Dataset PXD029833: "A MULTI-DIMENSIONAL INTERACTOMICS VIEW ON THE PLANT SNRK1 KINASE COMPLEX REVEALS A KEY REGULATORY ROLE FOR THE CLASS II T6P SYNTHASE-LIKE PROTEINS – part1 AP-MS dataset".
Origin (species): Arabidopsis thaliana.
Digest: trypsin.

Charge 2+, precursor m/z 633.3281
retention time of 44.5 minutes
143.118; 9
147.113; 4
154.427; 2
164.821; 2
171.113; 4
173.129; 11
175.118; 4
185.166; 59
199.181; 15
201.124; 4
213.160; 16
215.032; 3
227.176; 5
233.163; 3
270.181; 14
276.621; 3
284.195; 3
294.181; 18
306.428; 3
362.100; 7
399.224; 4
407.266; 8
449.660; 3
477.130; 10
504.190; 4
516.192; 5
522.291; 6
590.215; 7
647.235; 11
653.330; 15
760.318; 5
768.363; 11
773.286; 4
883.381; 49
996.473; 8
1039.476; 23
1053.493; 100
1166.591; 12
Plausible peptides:
1. VLGIDDMDIFK | firm
Modified residues: none; Formula: C57H92N12O18S; Theoretical neutral mass: 1264.6373 Da; Precursor error: +3.4 ppm; Intensity explained: 75%; Specificity: one end was not made by the enzyme; Stretches of unproven order: none
Annotated peaks: {"143.118": "internal LG-CO", "147.113": "y(1)", "171.113": "internal LG", "185.166": "a(2)", "213.160": "b(2)", "270.181": "b(3)", "284.195": "internal LGI", "294.181": "y(2)", "362.100": "internal DDM", "399.224": "internal LGID", "407.266": "y(3)", "477.130": "internal DDMD", "522.291": "y(4)", "653.330": "y(5)", "768.363": "y(6)", "883.381": "y(7)", "996.473": "y(8)", "1053.493": "y(9)", "1166.591": "y(10)"}